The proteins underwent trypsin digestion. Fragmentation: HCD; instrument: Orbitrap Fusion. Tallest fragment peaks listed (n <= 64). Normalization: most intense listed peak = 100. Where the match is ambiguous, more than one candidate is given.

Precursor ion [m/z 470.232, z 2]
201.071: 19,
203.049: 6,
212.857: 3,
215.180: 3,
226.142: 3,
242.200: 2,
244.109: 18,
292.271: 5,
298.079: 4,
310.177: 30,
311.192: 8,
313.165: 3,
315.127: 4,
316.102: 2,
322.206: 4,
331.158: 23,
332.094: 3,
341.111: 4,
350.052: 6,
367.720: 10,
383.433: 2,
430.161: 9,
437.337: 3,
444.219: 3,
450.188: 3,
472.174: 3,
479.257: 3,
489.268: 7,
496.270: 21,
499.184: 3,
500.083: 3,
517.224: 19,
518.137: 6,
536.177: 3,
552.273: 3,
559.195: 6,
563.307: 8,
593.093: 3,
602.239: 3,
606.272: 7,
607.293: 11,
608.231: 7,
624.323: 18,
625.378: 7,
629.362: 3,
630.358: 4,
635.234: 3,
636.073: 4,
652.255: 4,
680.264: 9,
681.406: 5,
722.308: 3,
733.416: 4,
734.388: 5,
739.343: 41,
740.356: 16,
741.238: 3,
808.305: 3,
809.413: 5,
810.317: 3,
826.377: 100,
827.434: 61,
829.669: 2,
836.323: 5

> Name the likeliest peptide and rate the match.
{"LSDQWYK": "99%"}

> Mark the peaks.
310.177,y2
444.219,b4
496.270,y3
607.293,y4-NH3
624.323,y4
722.308,y5-NH3
739.343,y5
740.356,y5+i
826.377,y6